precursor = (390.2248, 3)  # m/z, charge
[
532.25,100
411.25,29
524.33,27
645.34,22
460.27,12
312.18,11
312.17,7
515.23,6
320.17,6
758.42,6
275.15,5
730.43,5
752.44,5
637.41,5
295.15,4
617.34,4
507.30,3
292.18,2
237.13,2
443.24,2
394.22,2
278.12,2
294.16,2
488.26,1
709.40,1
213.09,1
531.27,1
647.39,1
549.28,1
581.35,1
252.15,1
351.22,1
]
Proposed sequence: RYPDILVHR (confidence 0.99)
Mods: none
Chemical formula: C53H85N17O13
Monoisotopic mass: 1167.6513 Da
Mass error: +1.1 ppm
Intensity explained: 86%
Bond coverage: 6 of 8
Matched peaks:
internal PD 213.09
internal VH 237.13
a2 292.18
y2-NH3 295.15
y2 312.18
b2 320.17
y3-NH3 394.22
y3 411.25
y4-NH3 507.30
b4-NH3 515.23
y4 524.33
b4 532.25
a5 617.34
y5 637.41
b5 645.34
a6 730.43
y6 752.44
b6 758.42

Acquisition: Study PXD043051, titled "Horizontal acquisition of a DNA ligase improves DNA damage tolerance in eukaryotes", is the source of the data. Sample from Adineta vaga. Sample conditions: material: whole animal soluble protein extract. Proteins were proteolysed with trypsin. MS instrument: timsTOF Pro.